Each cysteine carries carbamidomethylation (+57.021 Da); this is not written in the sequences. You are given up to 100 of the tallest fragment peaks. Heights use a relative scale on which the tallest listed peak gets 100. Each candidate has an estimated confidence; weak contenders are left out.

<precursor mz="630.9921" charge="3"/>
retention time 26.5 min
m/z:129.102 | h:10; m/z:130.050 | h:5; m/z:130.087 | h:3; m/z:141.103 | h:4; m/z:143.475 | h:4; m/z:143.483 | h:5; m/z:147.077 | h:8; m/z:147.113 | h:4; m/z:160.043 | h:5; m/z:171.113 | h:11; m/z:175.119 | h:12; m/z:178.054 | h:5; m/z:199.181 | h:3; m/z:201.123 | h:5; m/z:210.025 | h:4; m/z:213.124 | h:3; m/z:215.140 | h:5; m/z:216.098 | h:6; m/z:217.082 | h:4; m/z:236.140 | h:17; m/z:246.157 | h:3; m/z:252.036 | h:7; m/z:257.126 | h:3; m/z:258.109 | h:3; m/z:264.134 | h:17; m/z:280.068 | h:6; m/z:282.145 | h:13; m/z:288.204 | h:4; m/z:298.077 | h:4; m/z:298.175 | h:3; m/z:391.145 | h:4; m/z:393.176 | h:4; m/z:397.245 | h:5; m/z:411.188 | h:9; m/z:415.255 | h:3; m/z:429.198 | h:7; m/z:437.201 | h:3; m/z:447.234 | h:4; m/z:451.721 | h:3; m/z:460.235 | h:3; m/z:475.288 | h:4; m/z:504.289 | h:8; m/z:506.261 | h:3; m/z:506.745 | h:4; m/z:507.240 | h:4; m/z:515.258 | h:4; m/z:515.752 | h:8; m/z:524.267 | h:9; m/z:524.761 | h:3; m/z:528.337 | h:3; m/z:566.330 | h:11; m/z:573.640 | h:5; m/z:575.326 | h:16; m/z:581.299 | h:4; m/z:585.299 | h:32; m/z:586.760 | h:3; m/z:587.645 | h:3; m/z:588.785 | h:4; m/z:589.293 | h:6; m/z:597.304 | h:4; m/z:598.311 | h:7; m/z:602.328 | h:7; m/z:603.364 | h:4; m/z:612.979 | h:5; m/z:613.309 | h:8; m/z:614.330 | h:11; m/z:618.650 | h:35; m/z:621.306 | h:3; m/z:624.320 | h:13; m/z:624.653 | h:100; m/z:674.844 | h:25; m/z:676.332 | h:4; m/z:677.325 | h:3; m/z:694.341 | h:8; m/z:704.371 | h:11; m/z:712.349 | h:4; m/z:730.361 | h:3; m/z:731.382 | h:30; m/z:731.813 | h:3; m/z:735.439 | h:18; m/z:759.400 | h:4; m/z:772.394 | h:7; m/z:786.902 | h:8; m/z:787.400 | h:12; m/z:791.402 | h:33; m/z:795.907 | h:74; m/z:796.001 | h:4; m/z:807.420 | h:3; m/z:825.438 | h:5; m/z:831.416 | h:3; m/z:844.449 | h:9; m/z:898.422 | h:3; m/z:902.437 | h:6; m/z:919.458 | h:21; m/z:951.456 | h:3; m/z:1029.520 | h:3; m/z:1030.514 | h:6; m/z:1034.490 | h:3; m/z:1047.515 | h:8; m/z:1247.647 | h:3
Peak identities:
147.113 → y1
504.289 → y4
575.326 → y5
704.371 → y6
791.402 → y7
919.458 → y8
460.235 → y8^2+
1047.515 → y9
524.267 → y9^2+
1247.647 → y11
624.320 → y11^2+
674.844 → y12^2+
731.382 → y13^2+
795.907 → y14^2+
844.449 → b7
694.341 → b12^2+
129.102 → y1-18
130.087 → y1-17
902.437 → y8-17
451.721 → y8-17^2+
1029.520 → y9-18
515.258 → y9-18^2+
515.752 → y9-17^2+
786.902 → y14-18^2+
787.400 → y14-17^2+
585.299 → b10-18^2+
415.255 → internal-LTSL
Proposed peptide: EK(+43.01)ELTSLQQSEASNRK
Conf.: moderate
Other possibilities: (+43.01)-EKELTSLQQSEASNRK (very weak)
Species: Caenorhabditis elegans
Measured neutral mass: 1889.954 Da

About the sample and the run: Source organism: Caenorhabditis elegans. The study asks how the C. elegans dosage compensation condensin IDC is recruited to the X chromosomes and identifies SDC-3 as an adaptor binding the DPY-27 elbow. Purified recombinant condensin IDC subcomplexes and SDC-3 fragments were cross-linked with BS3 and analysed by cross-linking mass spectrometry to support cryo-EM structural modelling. Recombinant proteins cross-linked with 0.5 mM BS3, cross-linked bands excised from SDS-PAGE, in-gel trypsin digest; Vanquish Neo with 50 cm µPAC Neo column, 60 min gradient; Orbitrap Ascend DDA, stepped HCD. Conditions of this sample: treatment: BS3 cross-linking; dose: 0.5 mM BS3; extract: in-gel trypsin digest of cross-linked bands. Digestion enzyme: trypsin. These spectra were measured on Orbitrap Ascend.